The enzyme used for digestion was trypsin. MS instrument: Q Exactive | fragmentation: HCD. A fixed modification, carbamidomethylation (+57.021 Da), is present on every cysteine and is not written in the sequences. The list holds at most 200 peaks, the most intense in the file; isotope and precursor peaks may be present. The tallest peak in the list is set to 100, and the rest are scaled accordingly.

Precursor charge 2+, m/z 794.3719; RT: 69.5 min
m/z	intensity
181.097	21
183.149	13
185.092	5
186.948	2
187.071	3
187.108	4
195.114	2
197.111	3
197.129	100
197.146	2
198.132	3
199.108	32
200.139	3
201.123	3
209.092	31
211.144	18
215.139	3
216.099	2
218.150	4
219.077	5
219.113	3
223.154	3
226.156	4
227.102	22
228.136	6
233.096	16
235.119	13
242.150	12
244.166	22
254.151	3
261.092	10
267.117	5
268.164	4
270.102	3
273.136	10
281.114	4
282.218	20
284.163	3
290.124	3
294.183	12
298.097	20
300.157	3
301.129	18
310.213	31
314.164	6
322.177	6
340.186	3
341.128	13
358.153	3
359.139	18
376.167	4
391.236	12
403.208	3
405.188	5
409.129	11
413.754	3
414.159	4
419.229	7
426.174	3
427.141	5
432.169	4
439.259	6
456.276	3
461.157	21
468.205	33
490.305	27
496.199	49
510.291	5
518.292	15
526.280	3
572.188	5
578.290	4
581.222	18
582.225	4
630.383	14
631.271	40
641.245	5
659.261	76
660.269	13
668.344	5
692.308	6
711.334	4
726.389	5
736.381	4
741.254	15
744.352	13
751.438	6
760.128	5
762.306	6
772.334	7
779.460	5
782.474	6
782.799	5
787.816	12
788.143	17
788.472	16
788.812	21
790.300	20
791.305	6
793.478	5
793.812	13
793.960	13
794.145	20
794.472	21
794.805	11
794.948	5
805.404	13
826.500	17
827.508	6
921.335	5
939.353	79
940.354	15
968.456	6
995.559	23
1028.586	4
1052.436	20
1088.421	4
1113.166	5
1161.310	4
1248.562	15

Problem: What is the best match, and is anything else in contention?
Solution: {"EPIPVIPTCHYMM": 0.99}

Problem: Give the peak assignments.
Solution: 581.222 y4 | 741.254 y5 | 939.353 y7 | 1052.436 y8 | 1248.562 y10 | 227.102 b2 | 340.186 b3 | 921.335 y7-H2O | 209.092 b2-H2O | 322.177 b3-H2O | 419.229 b4-H2O | 518.292 b5-H2O | 199.108 a2 | 310.213 int IPV | 341.128 int PTC-H2O | 359.139 int PTC | 432.169 int HYM | 496.199 int PTCH | 659.261 int PTCHY | 668.344 int PVIPTC | 790.300 int PTCHYM | 582.225 y4 13C | 660.269 int PTCHY 13C | 791.305 int PTCHYM 13C | 940.354 y7 13C

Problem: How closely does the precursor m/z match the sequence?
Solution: Taking 794.3720 as the calculated m/z, the error equals -0.2 ppm.

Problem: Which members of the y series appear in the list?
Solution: y4, y5, y7, y8 and y10.

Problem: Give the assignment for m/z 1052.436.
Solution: The ion observed at m/z 1052.436 is y8. It represents the last 8 residues (IPTCHYMM), charge 1+.

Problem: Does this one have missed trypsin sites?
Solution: None present.